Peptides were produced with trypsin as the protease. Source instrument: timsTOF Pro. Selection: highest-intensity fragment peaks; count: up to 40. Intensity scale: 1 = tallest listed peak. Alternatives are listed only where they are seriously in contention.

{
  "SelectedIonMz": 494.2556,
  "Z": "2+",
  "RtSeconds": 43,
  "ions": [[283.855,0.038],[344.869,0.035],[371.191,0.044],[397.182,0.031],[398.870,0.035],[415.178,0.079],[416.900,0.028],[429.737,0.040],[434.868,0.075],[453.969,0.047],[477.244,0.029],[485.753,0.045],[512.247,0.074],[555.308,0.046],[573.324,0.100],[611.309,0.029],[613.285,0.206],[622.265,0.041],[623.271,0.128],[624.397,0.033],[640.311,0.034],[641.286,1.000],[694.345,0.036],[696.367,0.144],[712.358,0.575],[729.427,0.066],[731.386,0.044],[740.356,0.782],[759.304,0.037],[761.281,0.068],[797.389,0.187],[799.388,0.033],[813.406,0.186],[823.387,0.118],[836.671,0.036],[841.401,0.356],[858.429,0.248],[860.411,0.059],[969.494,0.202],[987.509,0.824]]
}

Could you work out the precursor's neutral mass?
986.497 Da. Working: subtract the proton mass 1.00728 from the m/z, then multiply by 2.

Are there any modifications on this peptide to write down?
None to report.

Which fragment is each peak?
y5 at 573.324; y6 +R at 729.427; y7 2+ +E at 429.737; b4 at 512.247; b5 +E at 641.286; b6 +V at 740.356; b7 +T at 841.401; y5-H2O at 555.308; b3-H2O at 397.182; b5-H2O at 623.271; b7-H2O at 823.387; a6 at 712.358; a7 at 813.406; prec-NH3 2+ at 485.753; prec at 987.509

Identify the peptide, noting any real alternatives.
1) EERPEVTK (confidence 99%)

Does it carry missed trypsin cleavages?
No missed sites.

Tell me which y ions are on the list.
y5, y6 and y7.

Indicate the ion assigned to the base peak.
The ion observed at m/z 641.286 is b5. It represents the first 5 residues (EERPE), charge 1+.

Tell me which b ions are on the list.
b4, b5, b6 and b7.